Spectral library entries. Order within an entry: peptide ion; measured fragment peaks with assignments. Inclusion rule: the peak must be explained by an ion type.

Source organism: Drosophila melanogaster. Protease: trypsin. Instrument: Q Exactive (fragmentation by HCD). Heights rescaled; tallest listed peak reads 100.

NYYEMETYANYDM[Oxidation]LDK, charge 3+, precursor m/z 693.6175
147.113	15	y1
186.087	9	internal AN
237.123	20	internal TY-CO
250.118	100	a2
261.088	22	b2-NH3
262.139	29	y2
263.069	12	internal DM[Oxidation]
265.117	22	internal TY
278.113	40	b2
293.112	35	internal YE
344.127	11	internal MET-H2O
362.136	11	internal MET
375.223	22	y3
376.151	12	internal DM[Oxidation]L
393.140	8	internal NYD
424.151	17	b3-NH3
441.177	42	b3
456.173	8	internal YYE
458.260	23	y4-CH4SO
522.260	17	y4
553.189	15	b4-NH3
570.215	34	b4
573.287	21	y5-CH4SO
637.288	33	y5
701.266	10	b5
736.350	23	y6-CH4SO
800.348	41	y6
850.396	39	y7-CH4SO
897.357	13	y7-NH3
913.336	9	b7-H2O
914.388	41	y7
921.431	38	y8-CH4SO
931.347	9	b7
968.404	10	y8-NH3
985.428	40	y8
1084.498	11	y9-CH4SO
1148.485	11	y9
How sure: secure, 99%

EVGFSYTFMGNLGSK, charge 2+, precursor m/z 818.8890
120.081	92	immonium F
129.102	8	y1-H2O
136.076	58	immonium Y
147.112	10	y1
177.102	21	internal GF-CO
201.123	58	a2
205.097	9	internal GF
211.107	31	b2-H2O
217.097	10	internal FS-H2O
229.117	17	b2
235.107	100	internal FS
249.123	10	internal TF
268.129	10	b3-H2O
286.140	15	b3
291.165	23	y3
292.129	9	internal GFS
404.249	18	y4
502.231	11	b5-H2O
518.297	12	y5
575.314	40	y6
706.354	27	y7
853.425	33	y8
954.472	36	y9
1117.529	24	y10
1204.568	28	y11
1408.665	19	y13
How sure: secure, 99%

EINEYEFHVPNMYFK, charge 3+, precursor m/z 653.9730
136.076	35	immonium Y
147.113	16	y1
197.128	70	internal VP
209.140	7	internal HV-CO
212.103	12	internal PN
215.139	62	a2
216.098	12	internal NE-CO
225.123	9	b2-H2O
226.082	16	internal NE-H2O
237.135	8	internal HV
244.092	21	internal NE
257.139	5	internal FH-CO
265.119	7	internal EY-CO
285.134	19	internal FH
293.114	9	internal EY
294.180	27	y2
339.166	19	b3-H2O
343.141	15	internal PNM
384.202	14	internal FHV
396.168	9	internal EFH-H2O
407.157	9	internal NEY
414.177	15	internal EFH
457.249	13	y3
468.209	7	b4-H2O
506.207	10	internal PNMY
536.195	5	internal NEYE
577.245	8	internal YEFH
702.324	5	y5
737.846	7	y11++
793.856	5	y12-NH3++
799.381	100	y6
859.385	5	y13++
898.453	26	y7
1035.510	8	y8
1182.568	6	y9
How sure: secure, 99%

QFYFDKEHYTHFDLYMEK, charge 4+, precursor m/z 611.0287
248.139	45	a2
258.123	50	b2-H2O
258.145	70	y2-H2O
276.156	56	y2
392.181	27	internal DLY
407.195	73	y3
421.188	29	b3-H2O
539.243	27	b8-H2O++
541.752	27	y8++
570.259	76	y4
606.776	40	p-NH3++++
607.024	40	p-NH3++++ M+1
619.279	36	y14+++
668.303	52	y15+++
683.283	35	b5-H2O
683.342	50	y5
740.325	29	b11-NH3++
798.368	100	y6
927.913	31	b14-NH3++
928.416	56	y14++
945.437	64	y7
1009.449	20	b15-NH3++
1082.499	21	y8
1183.548	20	y9
How sure: secure, 99%